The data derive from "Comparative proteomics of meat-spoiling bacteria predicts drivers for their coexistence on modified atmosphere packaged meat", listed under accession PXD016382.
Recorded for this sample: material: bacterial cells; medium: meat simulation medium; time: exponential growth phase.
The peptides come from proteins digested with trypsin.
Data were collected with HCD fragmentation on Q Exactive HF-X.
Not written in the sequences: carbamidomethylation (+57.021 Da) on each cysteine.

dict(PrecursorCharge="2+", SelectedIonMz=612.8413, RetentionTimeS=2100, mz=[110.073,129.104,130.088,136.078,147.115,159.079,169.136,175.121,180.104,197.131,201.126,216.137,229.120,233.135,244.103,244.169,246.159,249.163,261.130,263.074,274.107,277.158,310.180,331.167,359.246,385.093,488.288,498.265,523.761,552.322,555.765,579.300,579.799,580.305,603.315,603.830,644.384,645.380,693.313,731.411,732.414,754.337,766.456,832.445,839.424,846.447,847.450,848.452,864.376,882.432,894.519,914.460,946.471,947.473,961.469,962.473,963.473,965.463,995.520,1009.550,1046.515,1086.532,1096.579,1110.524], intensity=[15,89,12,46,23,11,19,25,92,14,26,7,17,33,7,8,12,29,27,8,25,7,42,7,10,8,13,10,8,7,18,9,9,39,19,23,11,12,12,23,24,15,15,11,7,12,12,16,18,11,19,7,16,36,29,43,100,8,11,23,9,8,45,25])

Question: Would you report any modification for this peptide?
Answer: The answer is no.

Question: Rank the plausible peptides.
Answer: KSDGATLYITR
Chance of being right: 0.99

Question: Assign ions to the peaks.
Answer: 136.078 (immonium Y) | 175.121 (y1) | 216.137 (b2) | 331.167 (b3) | 552.322 (y4) | 603.830 (p-H2O++) | 766.456 (y6) | 894.519 (y8) | 1009.550 (y9) | 1096.579 (y10)
Probably mixed in: IM[Oxidation]DDSGVEIAR (2+), giving 246.159 (y2) | 261.130 (b2) | 359.246 (y3) | 488.288 (y4) | 644.384 (y6) | 731.411 (y7) | 846.447 (y8) | 961.469 (y9)